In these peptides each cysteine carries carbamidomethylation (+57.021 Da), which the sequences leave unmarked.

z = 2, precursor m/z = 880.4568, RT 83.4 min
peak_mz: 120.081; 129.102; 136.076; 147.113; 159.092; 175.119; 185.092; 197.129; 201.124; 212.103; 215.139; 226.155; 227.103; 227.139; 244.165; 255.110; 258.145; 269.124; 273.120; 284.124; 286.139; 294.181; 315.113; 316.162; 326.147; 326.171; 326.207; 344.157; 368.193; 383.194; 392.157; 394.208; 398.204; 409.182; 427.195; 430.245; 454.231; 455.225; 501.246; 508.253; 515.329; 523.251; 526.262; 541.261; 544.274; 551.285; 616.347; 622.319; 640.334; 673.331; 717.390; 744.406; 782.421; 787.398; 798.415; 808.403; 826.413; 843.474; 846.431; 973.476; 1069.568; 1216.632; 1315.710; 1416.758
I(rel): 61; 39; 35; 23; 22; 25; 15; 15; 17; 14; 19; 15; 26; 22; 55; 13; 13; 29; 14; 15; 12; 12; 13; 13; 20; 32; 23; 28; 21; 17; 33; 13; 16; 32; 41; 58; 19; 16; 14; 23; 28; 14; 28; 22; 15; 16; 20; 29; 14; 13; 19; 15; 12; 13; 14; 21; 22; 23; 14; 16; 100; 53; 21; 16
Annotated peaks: Imm-F (120.081); y1-H2O (129.102); y1 (147.113); Imm-W (159.092); int TV (201.124); y2-H2O (226.155); int PE (227.103); y2-NH3 (227.139); y2 (244.165); b4-H2O (255.110); int ASV (258.145); b4 (273.120); int EVG (286.139); a5 (316.162); b5-H2O (326.147); int PEV (326.171); b5 (344.157); int PEVG (383.194); b6-H2O (427.195); y3 (430.245); int PEVGA (454.231); b7-H2O (526.262); int PEVGAS (541.261); b7 (544.274); y5 (616.347); b8-H2O (673.331); y7 (744.406); y8 (843.474); y10 (1069.568); y11 (1216.632); y12 (1315.710); y13 (1416.758)
Proposed sequence: SAGGATVFPEVGASVWPK (99%)
Error: +2.8 ppm
Intensity explained: 59%
Source protein: Prolyl 4-hydroxylase subunit alpha-1 (P4HA1, P13674)
Location: 461-478
Species: Homo sapiens
Measured neutral mass: 1758.899 Da
Residues the ladder does not order: S1-G4, P9-E10, G12-A13, S14-V15

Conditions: organism=Homo sapiens. Conditions of this sample: clinical group: histologically normal; time: fetal; material: liver; extract: basic reversed-phase peptide fractionation; method: basic reversed-phase fractionation, LTQ Orbitrap Elite; fraction: 16. Tandem mass spectra were obtained by HCD.